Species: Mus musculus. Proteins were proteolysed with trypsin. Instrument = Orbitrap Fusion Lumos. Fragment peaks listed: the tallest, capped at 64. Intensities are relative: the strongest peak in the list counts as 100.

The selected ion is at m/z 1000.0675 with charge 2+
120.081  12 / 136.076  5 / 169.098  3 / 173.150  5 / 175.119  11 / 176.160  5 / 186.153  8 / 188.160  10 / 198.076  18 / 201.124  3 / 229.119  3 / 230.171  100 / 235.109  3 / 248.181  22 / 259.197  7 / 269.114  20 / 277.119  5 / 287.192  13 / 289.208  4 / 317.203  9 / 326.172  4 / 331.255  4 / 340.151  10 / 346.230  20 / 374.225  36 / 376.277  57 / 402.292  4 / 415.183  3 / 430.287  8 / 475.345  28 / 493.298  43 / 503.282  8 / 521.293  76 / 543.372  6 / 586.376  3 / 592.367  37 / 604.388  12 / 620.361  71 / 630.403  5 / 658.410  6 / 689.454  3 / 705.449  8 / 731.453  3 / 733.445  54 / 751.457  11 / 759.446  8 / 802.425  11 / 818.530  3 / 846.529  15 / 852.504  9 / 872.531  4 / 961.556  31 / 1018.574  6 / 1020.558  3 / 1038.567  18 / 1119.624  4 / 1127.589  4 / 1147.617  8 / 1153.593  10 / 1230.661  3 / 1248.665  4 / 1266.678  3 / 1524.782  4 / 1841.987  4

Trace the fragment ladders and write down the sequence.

From precursor m/z 1000.0675 and charge 2+, the neutral mass comes to 1998.120 Da.

y series, read from the C-terminus, beginning at water plus a proton (19.018):
y1 376.277: +357.259 = K(+229.16)
y2 475.345: +99.068 = V
y3 604.388: +129.043 = E
y4 751.457: +147.069 = F
y5 852.504: +101.047 = T
y(n) 1038.567: +186.063 = a gap (could be W, or A + D, or E + G, in either order)
y(n) 1153.593: +115.026 = D
y(n) 1266.678: +113.085 = L/I
Interval from the last y ion to the full peptide (MH+): 732.45 = a stretch that the mass alone does not identify

b series | from N-terminus | start H+ (1.007):
b1 287.192: +286.185 = G with the terminal +229.16
b2 374.225: +87.033 = S
b3 521.293: +147.068 = F
b4 620.361: +99.068 = V
b5 733.445: +113.084 = L/I
b6 846.529: +113.084 = L/I
b7 961.556: +115.027 = D
b8 1018.574: +57.018 = G
b9 1147.617: +129.043 = E
b10 1248.665: +101.048 = T
b12 1524.782: +276.117 = a gap (could be E + F, in either order)
Gap from the last b ion to MH+ - H2O: 456.34 = a gap (could be K(+229.16) + V, in either order)

This spectrum was matched to [+229.1629]-GSFVLLDGETFEVK[+229.1629], which has a computed mass of 1998.108 Da. These steps cannot tell L from I.

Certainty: 0.99
Fragment ions: 376.277 y1+, 475.345 y2+, 604.388 y3+, 751.457 y4+, 852.504 y5+, 1038.567 y7+, 1153.593 y8+, 1266.678 y9+, 287.192 b1+, 374.225 b2+, 521.293 b3+, 620.361 b4+, 733.445 b5+, 846.529 b6+, 961.556 b7+, 1018.574 b8+, 1147.617 b9+, 1248.665 b10+, 1524.782 b12+, 586.376 y3-H2O+, 1020.558 y7-H2O+, 503.282 b3-H2O+, 1230.661 b10-H2O+, 259.197 a1+, 346.230 a2+, 493.298 a3+, 592.367 a4+, 705.449 a5+, 818.530 a6+, 1119.624 a9+, 201.124 internal LD-CO, 229.119 internal LD, 235.109 internal SF, 277.119 internal FE, 415.183 internal LDGE, 120.081 immonium F, 230.171 intact tag